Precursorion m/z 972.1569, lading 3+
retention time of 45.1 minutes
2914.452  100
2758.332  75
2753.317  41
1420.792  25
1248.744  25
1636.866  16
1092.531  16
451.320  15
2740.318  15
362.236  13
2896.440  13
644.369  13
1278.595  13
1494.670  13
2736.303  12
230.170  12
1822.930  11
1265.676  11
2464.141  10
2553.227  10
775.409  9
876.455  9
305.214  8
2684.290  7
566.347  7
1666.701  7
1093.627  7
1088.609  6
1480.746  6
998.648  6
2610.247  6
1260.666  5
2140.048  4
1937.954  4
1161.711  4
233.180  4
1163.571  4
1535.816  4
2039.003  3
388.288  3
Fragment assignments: 305.21 cleaved tag, 362.24 b1, 451.32 y1, 566.35 y2, 644.37 b4, 775.41 b5, 876.46 b6, 998.65 y3, 1092.53 b8, 1161.71 y4, 1163.57 b9, 1248.74 y5, 1278.60 b10, 1420.79 y7, 1494.67 b12, 1535.82 y8, 1636.87 y9, 1822.93 y11, 1937.95 y12, 2039.00 y13, 2140.05 y14, 2464.14 b18, 2553.23 y18, 2914.45 parent
Match: [+304.2071]-GPGQMTTN[+0.9840]ADTDGDSYK[+304.2071]DK[+304.2071] - confident, 99%
Formula: C104[13C]21H199N25[15N]6O45S
Error: +0.2 ppm
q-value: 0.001
From protein: Beta-adducin (Add2, Q05764)
Residues: 664-682
Taxon: Rattus norvegicus
Precursor neutral mass: 2913.449 Da

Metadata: Species sampled: Rattus norvegicus. Sample conditions: material: hippocampus; time: young adult (8 weeks old at start); tmt mix: ethanol gavage and water gavage rats; fraction: 18. Digest: trypsin. Instrument used: Q Exactive HF.